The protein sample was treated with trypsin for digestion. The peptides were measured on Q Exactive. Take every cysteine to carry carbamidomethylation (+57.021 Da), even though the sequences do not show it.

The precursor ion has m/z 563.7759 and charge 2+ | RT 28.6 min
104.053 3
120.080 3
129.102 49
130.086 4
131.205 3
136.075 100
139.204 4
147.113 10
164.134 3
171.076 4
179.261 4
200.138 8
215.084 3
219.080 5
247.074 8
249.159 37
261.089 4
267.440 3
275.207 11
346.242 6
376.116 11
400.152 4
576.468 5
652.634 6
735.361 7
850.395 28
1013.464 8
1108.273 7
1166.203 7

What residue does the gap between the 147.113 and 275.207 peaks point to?
The spacing comes out at 128.094. That corresponds to lysine (K), residue mass 128.095.

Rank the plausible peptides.
LYDMEEAKK
Probability correct: 99%
Other possibilities: -

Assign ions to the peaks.
136.075,immonium Y
129.102,y1-H2O
249.159,a2
850.395,y7
275.207,y2
376.116,internal DME
147.113,y1
1013.464,y8
200.138,internal AK
247.074,internal DM
735.361,y6
346.242,y3
219.080,internal DM-CO
130.086,y1-NH3
261.089,internal ME
104.053,immonium M

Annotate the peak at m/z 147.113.
You are looking at y1 at m/z 147.113, which corresponds to the last residue (K), charge 1+.

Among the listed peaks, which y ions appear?
y1, y2, y3, y6, y7 and y8.

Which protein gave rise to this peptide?
Peptide chain release factor 1 (prfA, A0AA87NP85, Treponema medium), residues 276 to 284.

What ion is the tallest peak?
Peak at m/z 136.075, assigned immonium Y: the immonium ion of tyrosine.